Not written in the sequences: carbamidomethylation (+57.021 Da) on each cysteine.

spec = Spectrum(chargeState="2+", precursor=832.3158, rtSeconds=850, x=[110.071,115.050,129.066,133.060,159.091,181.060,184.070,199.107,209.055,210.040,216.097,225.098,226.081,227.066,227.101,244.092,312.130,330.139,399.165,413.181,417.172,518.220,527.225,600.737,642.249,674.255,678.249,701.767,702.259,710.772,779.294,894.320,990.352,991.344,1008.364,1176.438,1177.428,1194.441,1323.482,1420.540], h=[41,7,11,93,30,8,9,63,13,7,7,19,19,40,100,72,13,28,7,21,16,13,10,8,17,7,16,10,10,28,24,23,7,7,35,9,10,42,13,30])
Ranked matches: {"DQPEWNDTCTSHSS": "99%"}
Modified residues: only the fixed ones | Calculated mass: 1662.6216 Da | Explained intensity: 83% | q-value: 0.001 | From protein: NACHT, LRR and PYD domains-containing protein 3 (Nlrp3, Q8R4B8) | Position in protein: 88-101 | Organism: Mus musculus | Peptide ends: one end was not made by the enzyme | Residues whose order the peaks leave open: D1-Q2, H12-S14
Interpreted peaks:
110.071,imm H
159.091,imm W
199.107,internal-PE-CO
216.097,a2
225.098,internal-SH
226.081,b2-H2O
227.066,b2-NH3
227.101,internal-PE
244.092,b2
312.130,y3-H2O
330.139,y3
399.165,y4-H2O
413.181,internal-PEW
417.172,y4
518.220,y5
527.225,internal-PEWN
642.249,internal-PEWND
678.249,y6
701.767,y12-H2O++
702.259,y12-NH3++
710.772,y12++
779.294,y7
894.320,y8
990.352,y9-H2O
991.344,y9-NH3
1008.364,y9
1176.438,y10-H2O
1177.428,y10-NH3
1194.441,y10
1323.482,y11
1420.540,y12

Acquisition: Organism of origin: Mus musculus. Protease for the digest: trypsin. Fragment spectra were generated by HCD and measured on Q Exactive HF.